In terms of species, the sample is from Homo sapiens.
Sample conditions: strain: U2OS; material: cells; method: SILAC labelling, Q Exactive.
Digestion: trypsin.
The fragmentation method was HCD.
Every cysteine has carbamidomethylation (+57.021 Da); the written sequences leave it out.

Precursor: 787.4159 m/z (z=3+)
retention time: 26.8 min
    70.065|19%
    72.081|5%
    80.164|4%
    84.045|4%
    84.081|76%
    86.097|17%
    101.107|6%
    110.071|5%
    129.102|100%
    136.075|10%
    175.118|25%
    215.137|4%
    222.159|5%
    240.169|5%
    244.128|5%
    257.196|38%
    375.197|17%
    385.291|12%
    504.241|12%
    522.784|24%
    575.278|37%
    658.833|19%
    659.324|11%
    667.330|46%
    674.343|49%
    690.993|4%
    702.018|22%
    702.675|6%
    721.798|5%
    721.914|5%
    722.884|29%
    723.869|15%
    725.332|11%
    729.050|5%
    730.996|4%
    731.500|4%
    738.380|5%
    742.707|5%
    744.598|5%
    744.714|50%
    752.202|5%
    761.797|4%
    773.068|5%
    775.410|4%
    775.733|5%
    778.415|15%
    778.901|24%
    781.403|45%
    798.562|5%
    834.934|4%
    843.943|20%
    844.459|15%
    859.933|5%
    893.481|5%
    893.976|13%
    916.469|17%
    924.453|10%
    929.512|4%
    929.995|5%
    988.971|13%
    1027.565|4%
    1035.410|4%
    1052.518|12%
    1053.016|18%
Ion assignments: b2^2+ 129.102, imm K-NH3 84.081, y20^3+ 744.714, y6 674.343, y12^2+ 667.330, parent-H2O^3+ 781.403, b2 257.196, y5 575.278, b13^2+ 722.884, y1 175.118, b14-NH3^2+ 778.901, y9^2+ 522.784, y19^3+ 702.018, b15^2+ 843.943, b12^2+ 658.833, y19^2+ isotope 1053.016, y8 916.469, y3 375.197, imm L/I 86.097, b3 385.291, y4 504.241, y19^2+ 1052.518, a1 101.107, imm V 72.081, b2-NH3 240.169, int. DK 244.128, b16^2+ 893.481, b9 1027.565, imm E-H2O 84.045, b15-H2O^2+ 834.934
Putative peptide: KKKEEGVIDSSDKEIVAEAER (99%)
Mods: none
Theoretical neutral mass: 2359.2231 Da
Protein: Eukaryotic translation initiation factor 5 (EIF5, P55010)
Protein's organism: Homo sapiens
Neutral mass: 2359.226 Da